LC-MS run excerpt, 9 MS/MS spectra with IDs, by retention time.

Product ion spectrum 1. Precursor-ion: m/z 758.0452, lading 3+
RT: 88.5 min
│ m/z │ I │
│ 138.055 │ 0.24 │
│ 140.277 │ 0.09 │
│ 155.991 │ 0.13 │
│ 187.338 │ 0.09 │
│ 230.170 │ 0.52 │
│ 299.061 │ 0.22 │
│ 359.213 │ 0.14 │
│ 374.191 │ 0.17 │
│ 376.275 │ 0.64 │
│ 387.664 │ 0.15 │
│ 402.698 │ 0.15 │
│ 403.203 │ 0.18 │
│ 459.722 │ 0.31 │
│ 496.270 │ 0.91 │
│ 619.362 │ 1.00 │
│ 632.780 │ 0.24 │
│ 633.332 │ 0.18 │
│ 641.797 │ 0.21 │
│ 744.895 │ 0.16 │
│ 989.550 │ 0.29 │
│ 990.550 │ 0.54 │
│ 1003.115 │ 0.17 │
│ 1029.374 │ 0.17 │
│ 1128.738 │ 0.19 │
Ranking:
* (+229.16)-EHHNGNFTDPSSVNEK(+229.16) picked at isotope +2 | 99%
Modifications: a TMT 6/10/11-plex tag on the N-terminus and a TMT 6/10/11-plex tag on K16 | Calculated monoisotopic mass: 2269.1129 Da | Residues the ladder does not order: F7-D9, P10-V13, N14-E15
Identified fragments:
  376.275 y1+
  619.362 y3+
  989.550 y7+
  359.213 b1+
  496.270 b2+
  633.332 b3+
  374.191 b4++
  402.698 b5++
  459.722 b6++
  632.780 b9-NH3++
  230.170 cleaved tag
  403.203 b5++ 13C
  990.550 y7+ 13C

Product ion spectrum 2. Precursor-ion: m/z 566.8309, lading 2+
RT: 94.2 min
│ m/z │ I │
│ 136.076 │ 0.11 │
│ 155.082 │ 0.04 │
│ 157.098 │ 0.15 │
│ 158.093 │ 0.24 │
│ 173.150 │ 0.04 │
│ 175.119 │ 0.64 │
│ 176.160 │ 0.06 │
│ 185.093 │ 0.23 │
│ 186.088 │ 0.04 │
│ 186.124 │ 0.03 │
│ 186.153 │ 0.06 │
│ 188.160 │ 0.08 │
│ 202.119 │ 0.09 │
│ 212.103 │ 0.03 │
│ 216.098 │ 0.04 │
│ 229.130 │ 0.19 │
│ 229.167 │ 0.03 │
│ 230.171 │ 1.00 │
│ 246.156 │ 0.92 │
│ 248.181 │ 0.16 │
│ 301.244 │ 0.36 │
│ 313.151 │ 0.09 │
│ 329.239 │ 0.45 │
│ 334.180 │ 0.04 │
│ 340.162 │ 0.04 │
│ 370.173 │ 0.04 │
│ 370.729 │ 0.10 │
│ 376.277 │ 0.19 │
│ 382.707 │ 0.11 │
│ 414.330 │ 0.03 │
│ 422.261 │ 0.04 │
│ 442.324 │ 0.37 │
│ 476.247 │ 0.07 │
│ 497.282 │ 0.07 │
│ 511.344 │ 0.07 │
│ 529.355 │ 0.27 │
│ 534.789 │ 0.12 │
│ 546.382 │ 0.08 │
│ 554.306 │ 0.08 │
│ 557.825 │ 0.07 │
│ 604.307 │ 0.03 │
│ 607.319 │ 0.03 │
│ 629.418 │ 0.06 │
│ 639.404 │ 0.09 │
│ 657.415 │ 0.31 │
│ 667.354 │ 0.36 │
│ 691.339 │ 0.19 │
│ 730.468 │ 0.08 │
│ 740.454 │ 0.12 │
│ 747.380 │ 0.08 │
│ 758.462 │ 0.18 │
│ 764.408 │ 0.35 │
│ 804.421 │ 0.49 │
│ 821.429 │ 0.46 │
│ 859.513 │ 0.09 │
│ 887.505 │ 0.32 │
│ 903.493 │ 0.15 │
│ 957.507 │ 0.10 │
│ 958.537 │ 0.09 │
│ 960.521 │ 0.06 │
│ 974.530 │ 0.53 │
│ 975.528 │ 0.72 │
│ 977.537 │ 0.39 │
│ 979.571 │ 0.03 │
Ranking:
* (+229.16)-VLSQTEAR | 99%
Modifications: a TMT 6/10/11-plex tag on the N-terminus | Calculated monoisotopic mass: 1131.6451 Da | Residues the ladder does not order: none
Identified fragments:
  175.119 y1+
  246.156 y2+
  476.247 y4+
  604.307 y5+
  691.339 y6+
  804.421 y7+
  329.239 b1+
  442.324 b2+
  529.355 b3+
  657.415 b4+
  758.462 b5+
  887.505 b6+
  958.537 b7+
  158.093 y1-NH3+
  229.130 y2-NH3+
  511.344 b3-H2O+
  639.404 b4-H2O+
  740.454 b5-H2O+
  301.244 a1+
  414.330 a2+
  629.418 a4+
  730.468 a5+
  859.513 a6+
  557.825 prec-H2O++
  216.098 internal SQ
  230.171 cleaved tag

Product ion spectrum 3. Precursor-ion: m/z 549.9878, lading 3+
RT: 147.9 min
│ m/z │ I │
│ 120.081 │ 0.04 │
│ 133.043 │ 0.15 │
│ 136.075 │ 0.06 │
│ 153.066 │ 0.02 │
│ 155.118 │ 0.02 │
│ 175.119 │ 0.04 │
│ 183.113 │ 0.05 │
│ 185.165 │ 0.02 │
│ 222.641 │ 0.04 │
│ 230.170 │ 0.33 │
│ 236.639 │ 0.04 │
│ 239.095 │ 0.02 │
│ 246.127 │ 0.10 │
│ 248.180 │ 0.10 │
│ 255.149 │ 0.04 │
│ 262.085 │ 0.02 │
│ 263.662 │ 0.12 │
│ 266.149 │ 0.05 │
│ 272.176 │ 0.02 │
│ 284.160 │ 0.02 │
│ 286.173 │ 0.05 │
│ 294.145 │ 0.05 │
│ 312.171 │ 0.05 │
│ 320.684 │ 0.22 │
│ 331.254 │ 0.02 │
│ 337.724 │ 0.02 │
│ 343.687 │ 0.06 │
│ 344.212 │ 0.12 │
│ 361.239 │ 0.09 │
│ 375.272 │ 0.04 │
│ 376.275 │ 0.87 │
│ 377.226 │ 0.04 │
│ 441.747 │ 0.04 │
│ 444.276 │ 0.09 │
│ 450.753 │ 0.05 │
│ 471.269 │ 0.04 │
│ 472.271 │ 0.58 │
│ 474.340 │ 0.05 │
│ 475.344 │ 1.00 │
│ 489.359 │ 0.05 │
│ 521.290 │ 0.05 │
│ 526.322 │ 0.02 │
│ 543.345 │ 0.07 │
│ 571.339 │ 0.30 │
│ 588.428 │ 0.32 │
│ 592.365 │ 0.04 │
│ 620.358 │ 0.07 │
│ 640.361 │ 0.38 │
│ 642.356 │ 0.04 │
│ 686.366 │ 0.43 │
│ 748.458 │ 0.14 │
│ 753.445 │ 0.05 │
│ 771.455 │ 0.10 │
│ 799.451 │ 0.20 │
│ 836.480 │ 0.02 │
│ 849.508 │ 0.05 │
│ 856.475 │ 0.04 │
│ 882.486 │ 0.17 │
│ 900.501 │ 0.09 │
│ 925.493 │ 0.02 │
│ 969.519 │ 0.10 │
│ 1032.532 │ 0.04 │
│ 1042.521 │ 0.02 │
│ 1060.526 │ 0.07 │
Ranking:
* (+229.16)-NQVS(+27.99)LTC(+57.02)LVK(+229.16) | 90%
Modifications: a TMT 6/10/11-plex tag on the N-terminus, formylation on S4, carbamidomethylation on C7 and a TMT 6/10/11-plex tag on K10 | Calculated monoisotopic mass: 1646.9431 Da | Residues the ladder does not order: none
Identified fragments:
  376.275 y1+
  475.344 y2+
  588.428 y3+
  748.458 y4+
  849.508 y5+
  344.212 b1+
  472.271 b2+
  571.339 b3+
  686.366 b4+
  799.451 b5+
  900.501 b6+
  1060.526 b7+
  882.486 b6-H2O+
  1042.521 b7-H2O+
  444.276 a2+
  543.345 a3+
  771.455 a5+
  1032.532 a7+
  262.085 internal TC(+57.02)
  133.043 immonium C(cam)
  230.170 cleaved tag

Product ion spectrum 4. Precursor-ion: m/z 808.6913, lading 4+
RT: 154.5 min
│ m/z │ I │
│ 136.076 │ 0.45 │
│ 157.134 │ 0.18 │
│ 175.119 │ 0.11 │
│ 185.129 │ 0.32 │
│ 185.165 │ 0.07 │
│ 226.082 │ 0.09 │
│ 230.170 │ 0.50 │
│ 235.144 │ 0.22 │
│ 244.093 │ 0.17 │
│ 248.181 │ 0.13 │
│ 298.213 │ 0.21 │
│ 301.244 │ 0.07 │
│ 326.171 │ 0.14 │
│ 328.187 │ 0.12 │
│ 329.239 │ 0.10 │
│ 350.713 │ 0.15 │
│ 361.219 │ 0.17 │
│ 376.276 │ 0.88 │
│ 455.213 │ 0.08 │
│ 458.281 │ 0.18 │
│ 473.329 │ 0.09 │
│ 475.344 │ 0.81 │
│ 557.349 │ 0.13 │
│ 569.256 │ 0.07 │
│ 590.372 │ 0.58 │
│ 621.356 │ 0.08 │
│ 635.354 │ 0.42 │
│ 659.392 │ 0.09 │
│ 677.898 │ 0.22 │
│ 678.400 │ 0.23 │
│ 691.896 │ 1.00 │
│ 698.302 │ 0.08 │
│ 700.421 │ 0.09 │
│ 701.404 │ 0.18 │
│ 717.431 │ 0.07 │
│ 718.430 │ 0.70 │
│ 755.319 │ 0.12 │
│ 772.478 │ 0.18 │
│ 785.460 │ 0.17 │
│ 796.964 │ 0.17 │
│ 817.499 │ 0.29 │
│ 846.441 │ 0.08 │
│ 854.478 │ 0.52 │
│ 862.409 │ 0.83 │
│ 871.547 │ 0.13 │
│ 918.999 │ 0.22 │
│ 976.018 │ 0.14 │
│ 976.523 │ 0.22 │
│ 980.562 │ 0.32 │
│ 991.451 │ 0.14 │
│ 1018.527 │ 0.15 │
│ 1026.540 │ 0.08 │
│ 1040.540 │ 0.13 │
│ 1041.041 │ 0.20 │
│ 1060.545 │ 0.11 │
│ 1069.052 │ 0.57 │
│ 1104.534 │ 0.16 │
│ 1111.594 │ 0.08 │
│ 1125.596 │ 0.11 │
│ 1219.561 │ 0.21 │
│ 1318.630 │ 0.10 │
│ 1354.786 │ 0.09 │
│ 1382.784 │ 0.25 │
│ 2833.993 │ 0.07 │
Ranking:
* (+229.16)-VEVVEERQAIPLDENEGIYVQDVK(+229.16) picked at isotope +2 | 99%
Modifications: a TMT 6/10/11-plex tag on the N-terminus and a TMT 6/10/11-plex tag on K24 | Calculated monoisotopic mass: 3228.7284 Da | Residues the ladder does not order: V4-E5, E6-A9, P11-L12
Identified fragments:
  376.276 y1+
  475.344 y2+
  590.372 y3+
  718.430 y4+
  817.499 y5+
  980.562 y6+
  329.239 b1+
  458.281 b2+
  557.349 b3+
  785.460 b5+
  635.354 b9++
  1382.784 b10+
  691.896 b10++
  796.964 b12++
  854.478 b13++
  918.999 b14++
  976.018 b15++
  1040.540 b16++
  1069.052 b17++
  1125.596 b18++
  700.421 y4-H2O+
  701.404 y4-NH3+
  350.713 y4-H2O++
  1060.545 b17-NH3++
  301.244 a1+
  1354.786 a10+
  157.134 internal AI-CO
  185.129 internal AI
  226.082 internal EN-H2O
  244.093 internal EN
  326.171 internal PLD
  328.187 internal EVV
  455.213 internal PLDE
  569.256 internal PLDEN
  698.302 internal PLDENE
  136.076 immonium Y
  230.170 cleaved tag
  976.523 b15++ 13C
  1041.041 b16++ 13C

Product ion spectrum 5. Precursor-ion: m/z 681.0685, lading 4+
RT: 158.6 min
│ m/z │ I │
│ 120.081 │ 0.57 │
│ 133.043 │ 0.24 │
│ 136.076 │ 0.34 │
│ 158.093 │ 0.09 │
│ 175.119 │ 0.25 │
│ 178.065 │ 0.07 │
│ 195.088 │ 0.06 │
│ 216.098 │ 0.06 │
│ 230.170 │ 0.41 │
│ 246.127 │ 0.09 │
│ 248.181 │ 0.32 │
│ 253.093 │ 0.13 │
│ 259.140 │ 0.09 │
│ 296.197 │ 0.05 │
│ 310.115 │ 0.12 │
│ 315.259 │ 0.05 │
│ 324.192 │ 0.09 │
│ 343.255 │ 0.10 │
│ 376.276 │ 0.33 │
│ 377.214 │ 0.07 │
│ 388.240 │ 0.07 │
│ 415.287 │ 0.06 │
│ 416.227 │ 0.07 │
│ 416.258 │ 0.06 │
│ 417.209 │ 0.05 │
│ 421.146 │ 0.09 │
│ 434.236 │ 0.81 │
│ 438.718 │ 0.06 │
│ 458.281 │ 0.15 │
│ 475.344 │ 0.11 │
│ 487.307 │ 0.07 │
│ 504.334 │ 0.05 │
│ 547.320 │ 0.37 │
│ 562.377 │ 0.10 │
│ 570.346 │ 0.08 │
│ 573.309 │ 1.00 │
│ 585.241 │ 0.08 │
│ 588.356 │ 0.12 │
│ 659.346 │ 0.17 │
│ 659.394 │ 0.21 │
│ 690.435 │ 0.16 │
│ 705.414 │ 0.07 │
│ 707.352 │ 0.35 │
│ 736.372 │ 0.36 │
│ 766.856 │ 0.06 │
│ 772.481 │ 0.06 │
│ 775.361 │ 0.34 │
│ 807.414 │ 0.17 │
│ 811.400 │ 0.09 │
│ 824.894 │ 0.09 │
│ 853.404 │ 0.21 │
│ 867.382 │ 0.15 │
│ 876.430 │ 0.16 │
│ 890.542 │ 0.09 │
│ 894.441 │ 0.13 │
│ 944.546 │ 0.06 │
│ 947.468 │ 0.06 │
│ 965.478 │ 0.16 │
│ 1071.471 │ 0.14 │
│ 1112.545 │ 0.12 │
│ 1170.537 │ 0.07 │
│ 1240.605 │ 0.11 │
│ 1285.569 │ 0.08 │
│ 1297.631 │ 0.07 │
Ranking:
* (+229.16)-LDDYASAFQGHDVGFC(+57.02)C(+57.02)LGTTR picked at isotope +2 | 99%
Modifications: a TMT 6/10/11-plex tag on the N-terminus, carbamidomethylation on C16 and carbamidomethylation on C17 | Calculated monoisotopic mass: 2718.2369 Da | Residues the ladder does not order: none
Identified fragments:
  175.119 y1+
  377.214 y3+
  434.236 y4+
  547.320 y5+
  707.352 y6+
  867.382 y7+
  1071.471 y9+
  1170.537 y10+
  1285.569 y11+
  343.255 b1+
  458.281 b2+
  573.309 b3+
  736.372 b4+
  807.414 b5+
  894.441 b6+
  965.478 b7+
  1112.545 b8+
  1240.605 b9+
  1297.631 b10+
  775.361 b12++
  824.894 b13++
  853.404 b14++
  158.093 y1-NH3+
  259.140 y2-NH3+
  416.227 y4-H2O+
  417.209 y4-NH3+
  876.430 b6-H2O+
  947.468 b7-H2O+
  315.259 a1+
  195.088 internal GH
  253.093 internal HD
  310.115 internal GHD
  120.081 immonium F
  133.043 immonium C(cam)
  136.076 immonium Y
  230.170 cleaved tag

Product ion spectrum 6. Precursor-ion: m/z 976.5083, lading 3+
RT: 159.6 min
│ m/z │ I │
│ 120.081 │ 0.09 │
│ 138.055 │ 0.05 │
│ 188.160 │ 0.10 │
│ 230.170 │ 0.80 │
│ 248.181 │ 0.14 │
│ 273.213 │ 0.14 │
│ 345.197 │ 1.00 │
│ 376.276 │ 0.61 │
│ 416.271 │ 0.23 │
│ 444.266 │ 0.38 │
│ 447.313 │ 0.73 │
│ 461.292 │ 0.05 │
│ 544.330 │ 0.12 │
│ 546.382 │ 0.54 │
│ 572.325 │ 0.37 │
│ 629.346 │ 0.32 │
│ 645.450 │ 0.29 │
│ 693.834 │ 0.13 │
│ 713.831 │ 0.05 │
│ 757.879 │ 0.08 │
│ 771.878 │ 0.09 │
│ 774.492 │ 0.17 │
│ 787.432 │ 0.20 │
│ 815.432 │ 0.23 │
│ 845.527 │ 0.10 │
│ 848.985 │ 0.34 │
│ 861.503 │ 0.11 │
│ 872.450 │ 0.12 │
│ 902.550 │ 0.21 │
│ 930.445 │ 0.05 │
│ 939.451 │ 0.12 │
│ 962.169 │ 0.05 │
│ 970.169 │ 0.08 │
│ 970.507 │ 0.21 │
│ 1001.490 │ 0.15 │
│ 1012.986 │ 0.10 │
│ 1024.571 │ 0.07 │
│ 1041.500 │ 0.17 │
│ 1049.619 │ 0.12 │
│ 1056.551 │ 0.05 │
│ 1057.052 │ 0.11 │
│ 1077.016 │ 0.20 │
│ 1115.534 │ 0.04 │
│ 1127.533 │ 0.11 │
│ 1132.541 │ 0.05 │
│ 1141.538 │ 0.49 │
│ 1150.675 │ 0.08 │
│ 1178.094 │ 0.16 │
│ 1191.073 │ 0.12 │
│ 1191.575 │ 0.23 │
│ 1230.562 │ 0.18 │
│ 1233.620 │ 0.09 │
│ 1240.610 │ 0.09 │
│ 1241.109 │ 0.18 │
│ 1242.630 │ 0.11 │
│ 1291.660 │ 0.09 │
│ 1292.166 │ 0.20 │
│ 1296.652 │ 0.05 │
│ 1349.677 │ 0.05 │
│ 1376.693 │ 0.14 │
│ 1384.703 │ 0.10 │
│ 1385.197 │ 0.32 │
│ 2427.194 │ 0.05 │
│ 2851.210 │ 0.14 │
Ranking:
* (+229.16)-DVQGWGENDRGVSFTFGAEVVAK(+229.16) picked at isotope +1 | 99%
Modifications: a TMT 6/10/11-plex tag on the N-terminus and a TMT 6/10/11-plex tag on K23 | Calculated monoisotopic mass: 2925.5027 Da | Residues the ladder does not order: G11-V12, S13-F14
Identified fragments:
  376.276 y1+
  447.313 y2+
  546.382 y3+
  645.450 y4+
  774.492 y5+
  845.527 y6+
  902.550 y7+
  1049.619 y8+
  1150.675 y9+
  848.985 y14++
  1056.551 y18++
  1178.094 y20++
  1291.660 y22++
  345.197 b1+
  444.266 b2+
  572.325 b3+
  629.346 b4+
  815.432 b5+
  872.450 b6+
  1001.490 b7+
  1115.534 b8+
  1230.562 b9+
  693.834 b10++
  771.878 b12++
  939.451 b15++
  1012.986 b16++
  1041.500 b17++
  1077.016 b18++
  1141.538 b19++
  1191.073 b20++
  1240.610 b21++
  1233.620 y21-NH3++
  713.831 b11-NH3++
  930.445 b15-H2O++
  1132.541 b19-H2O++
  416.271 a2+
  544.330 a3+
  787.432 a5+
  970.169 prec-H2O+++
  970.507 prec-NH3+++
  120.081 immonium F
  230.170 cleaved tag
  1057.052 y18++ 13C
  1191.575 b20++ 13C
  1241.109 b21++ 13C
  1292.166 y22++ 13C

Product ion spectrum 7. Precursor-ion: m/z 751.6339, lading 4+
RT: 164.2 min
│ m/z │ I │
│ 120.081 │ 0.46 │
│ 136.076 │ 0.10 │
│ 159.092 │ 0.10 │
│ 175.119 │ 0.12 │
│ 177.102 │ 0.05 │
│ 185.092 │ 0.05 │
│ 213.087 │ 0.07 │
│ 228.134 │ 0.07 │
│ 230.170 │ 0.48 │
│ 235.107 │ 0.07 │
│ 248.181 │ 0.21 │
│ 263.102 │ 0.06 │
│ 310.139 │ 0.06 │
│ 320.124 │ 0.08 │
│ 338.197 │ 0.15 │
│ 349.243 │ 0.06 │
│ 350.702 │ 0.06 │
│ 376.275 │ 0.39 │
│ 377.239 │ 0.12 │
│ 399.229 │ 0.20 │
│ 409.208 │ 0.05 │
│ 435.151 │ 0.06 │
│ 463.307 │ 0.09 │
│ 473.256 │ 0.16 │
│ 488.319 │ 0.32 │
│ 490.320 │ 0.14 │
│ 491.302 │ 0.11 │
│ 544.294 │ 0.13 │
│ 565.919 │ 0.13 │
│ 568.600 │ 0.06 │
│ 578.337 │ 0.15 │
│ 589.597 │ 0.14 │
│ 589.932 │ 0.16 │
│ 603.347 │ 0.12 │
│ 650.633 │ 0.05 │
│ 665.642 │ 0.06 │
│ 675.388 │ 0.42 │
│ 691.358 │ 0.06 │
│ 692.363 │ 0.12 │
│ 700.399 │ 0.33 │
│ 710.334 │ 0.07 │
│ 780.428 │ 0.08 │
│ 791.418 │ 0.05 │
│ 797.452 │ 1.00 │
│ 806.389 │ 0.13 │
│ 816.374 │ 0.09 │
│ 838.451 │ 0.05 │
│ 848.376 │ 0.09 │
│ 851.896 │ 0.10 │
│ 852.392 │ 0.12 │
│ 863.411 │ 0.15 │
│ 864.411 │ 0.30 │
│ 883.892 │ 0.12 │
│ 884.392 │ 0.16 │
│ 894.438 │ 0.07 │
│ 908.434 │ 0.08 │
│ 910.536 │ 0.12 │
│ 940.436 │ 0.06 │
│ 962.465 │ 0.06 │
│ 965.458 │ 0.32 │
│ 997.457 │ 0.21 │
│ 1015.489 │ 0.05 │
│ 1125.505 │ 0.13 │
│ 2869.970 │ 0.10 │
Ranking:
* (+229.16)-FWEGDFHRDM(+15.99)EALNVLPPDVLTR picked at isotope +1 | 99%
Modifications: a TMT 6/10/11-plex tag on the N-terminus and oxidation on M10 | Calculated monoisotopic mass: 3001.4959 Da | Residues the ladder does not order: W2-E3, G4-D5, F6-D9, M10-E11, V20-T22
Identified fragments:
  175.119 y1+
  488.319 y4+
  603.347 y5+
  700.399 y6+
  350.702 y6++
  797.452 y7+
  399.229 y7++
  910.536 y8+
  377.239 b1+
  692.363 b3+
  864.411 b5+
  710.334 b9++
  848.376 b11++
  565.919 b11+++
  883.892 b12++
  589.597 b12+++
  940.436 b13++
  997.457 b14++
  780.428 y7-NH3+
  349.243 a1+
  185.092 internal PD-CO
  213.087 internal PD
  228.134 internal LN
  235.107 internal DF-CO
  263.102 internal DF
  310.139 internal PPD
  320.124 internal GDF
  409.208 internal PPDV
  120.081 immonium F
  159.092 immonium W
  230.170 cleaved tag
  589.932 b12+++ 13C
  884.392 b12++ 13C

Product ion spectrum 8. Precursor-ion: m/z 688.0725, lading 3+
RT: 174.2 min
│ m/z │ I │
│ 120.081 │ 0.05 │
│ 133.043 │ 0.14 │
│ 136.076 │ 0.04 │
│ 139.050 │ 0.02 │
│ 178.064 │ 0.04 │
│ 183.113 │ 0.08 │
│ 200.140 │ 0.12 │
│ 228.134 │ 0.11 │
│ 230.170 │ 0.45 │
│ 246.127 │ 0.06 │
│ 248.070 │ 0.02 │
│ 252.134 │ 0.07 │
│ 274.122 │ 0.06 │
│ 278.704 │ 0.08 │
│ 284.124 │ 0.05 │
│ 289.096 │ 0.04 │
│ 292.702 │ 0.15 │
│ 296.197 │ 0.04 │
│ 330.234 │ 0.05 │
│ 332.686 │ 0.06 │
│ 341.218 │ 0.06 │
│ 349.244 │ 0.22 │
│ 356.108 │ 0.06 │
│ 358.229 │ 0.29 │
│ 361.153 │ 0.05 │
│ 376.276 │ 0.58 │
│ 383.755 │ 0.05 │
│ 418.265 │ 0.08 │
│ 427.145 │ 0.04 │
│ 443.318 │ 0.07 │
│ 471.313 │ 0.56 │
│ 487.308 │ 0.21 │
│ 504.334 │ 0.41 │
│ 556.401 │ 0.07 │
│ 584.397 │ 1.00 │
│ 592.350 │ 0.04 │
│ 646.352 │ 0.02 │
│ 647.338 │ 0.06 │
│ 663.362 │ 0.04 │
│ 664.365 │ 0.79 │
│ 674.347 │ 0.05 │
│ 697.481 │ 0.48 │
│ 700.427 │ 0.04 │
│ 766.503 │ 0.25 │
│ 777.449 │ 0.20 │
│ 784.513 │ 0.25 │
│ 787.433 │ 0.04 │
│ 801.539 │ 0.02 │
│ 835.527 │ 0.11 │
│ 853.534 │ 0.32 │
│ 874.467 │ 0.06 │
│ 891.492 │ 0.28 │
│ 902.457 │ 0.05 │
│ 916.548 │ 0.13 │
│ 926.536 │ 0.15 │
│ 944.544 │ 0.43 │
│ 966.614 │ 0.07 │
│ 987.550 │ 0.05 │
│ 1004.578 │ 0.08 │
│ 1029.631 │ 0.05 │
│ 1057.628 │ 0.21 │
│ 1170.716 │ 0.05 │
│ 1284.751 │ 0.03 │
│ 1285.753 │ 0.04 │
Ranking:
* (+229.16)-QLILSC(+57.02)LLNIC(+57.02)QK(+229.16) picked at isotope +1 | 99%
Modifications: a TMT 6/10/11-plex tag on the N-terminus, carbamidomethylation on C6, carbamidomethylation on C11 and a TMT 6/10/11-plex tag on K13 | Calculated monoisotopic mass: 2060.1892 Da | Residues the ladder does not order: none
Identified fragments:
  376.276 y1+
  504.334 y2+
  664.365 y3+
  332.686 y3++
  777.449 y4+
  891.492 y5+
  1004.578 y6+
  358.229 b1+
  471.313 b2+
  584.397 b3+
  697.481 b4+
  784.513 b5+
  944.544 b6+
  1057.628 b7+
  1170.716 b8+
  1284.751 b9+
  487.308 y2-NH3+
  646.352 y3-H2O+
  647.338 y3-NH3+
  874.467 y5-NH3+
  987.550 y6-NH3+
  674.347 y9-NH3++
  787.433 y11-NH3++
  766.503 b5-H2O+
  926.536 b6-H2O+
  330.234 a1+
  443.318 a2+
  556.401 a3+
  916.548 a6+
  1029.631 a7+
  200.140 internal LN-CO
  228.134 internal LN
  246.127 internal C(+57.02)L-CO
  248.070 internal SC(+57.02)
  274.122 internal C(+57.02)L
  289.096 internal C(+57.02)Q
  341.218 internal LLN
  361.153 internal LSC(+57.02)
  133.043 immonium C(cam)
  230.170 cleaved tag
  1285.753 b9+ 13C

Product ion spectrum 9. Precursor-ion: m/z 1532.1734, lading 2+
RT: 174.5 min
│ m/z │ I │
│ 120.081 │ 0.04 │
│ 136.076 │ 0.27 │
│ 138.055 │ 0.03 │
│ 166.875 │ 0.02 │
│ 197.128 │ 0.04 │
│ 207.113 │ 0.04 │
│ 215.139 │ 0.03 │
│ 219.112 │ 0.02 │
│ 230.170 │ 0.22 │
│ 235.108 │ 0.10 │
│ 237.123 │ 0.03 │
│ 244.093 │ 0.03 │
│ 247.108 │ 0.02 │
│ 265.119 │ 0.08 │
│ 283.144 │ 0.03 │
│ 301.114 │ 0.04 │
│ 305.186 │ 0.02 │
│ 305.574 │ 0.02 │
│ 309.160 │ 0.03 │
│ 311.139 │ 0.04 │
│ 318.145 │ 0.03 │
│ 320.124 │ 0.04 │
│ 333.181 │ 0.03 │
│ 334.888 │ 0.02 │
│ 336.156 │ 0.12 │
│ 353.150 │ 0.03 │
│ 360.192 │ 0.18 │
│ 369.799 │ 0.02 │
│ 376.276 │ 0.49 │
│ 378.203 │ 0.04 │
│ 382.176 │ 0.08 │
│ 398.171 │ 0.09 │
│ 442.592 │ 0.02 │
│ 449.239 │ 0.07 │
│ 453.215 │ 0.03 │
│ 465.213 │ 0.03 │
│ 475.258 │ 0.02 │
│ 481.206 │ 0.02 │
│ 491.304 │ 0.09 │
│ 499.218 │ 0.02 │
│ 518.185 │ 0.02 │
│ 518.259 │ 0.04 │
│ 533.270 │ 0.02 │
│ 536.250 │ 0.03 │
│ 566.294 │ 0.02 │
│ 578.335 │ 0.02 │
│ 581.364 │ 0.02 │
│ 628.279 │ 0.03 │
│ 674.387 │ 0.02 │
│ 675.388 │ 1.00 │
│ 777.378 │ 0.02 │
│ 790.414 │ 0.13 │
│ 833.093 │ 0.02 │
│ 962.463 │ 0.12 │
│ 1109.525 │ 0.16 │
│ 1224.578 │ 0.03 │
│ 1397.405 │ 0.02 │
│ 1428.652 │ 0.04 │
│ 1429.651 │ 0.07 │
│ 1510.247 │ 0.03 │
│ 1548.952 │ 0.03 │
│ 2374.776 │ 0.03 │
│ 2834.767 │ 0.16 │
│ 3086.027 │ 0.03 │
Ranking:
* LTYAYFAGGDAGDAFDGFDFGDDPSDK(+229.16) | 90%
Modifications: a TMT 6/10/11-plex tag on K27 | Calculated monoisotopic mass: 3062.3297 Da | Residues the ladder does not order: L1-T2, Y5-D16, G17-D19, G21-D22
Identified fragments:
  376.276 y1+
  491.304 y2+
  578.335 y3+
  675.388 y4+
  790.414 y5+
  962.463 y7+
  1109.525 y8+
  1428.652 y11+
  215.139 b2+
  378.203 b3+
  449.239 b4+
  197.128 b2-H2O+
  360.192 b3-H2O+
  207.113 internal YA-CO
  219.112 internal FA
  235.108 internal YA
  237.123 internal TY-CO
  244.093 internal GDA
  247.108 internal TY-H2O
  265.119 internal TY
  283.144 internal YF-CO
  301.114 internal AGGD
  311.139 internal YF
  318.145 internal TYA-H2O
  320.124 internal FDG
  336.156 internal TYA
  382.176 internal AYF
  398.171 internal YAY
  453.215 internal AYFA
  499.218 internal TYAY
  120.081 immonium F
  136.076 immonium Y
  230.170 cleaved tag
  1429.651 y11+ 13C

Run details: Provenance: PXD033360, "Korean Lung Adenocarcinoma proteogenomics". Sample origin: Homo sapiens. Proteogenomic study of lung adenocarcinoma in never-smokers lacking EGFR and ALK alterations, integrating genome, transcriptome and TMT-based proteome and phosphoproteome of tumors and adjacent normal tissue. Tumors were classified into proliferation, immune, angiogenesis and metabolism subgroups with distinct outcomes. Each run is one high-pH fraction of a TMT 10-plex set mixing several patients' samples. Sample conditions: material: lung tissue; clinical group: never-smoker lung adenocarcinoma without EGFR or ALK alteration; extract: tryptic peptides, high-pH reversed-phase fraction, global proteome; fraction: 16. Peptides were generated by digestion with trypsin. How were the spectra acquired? On Q Exactive, using HCD.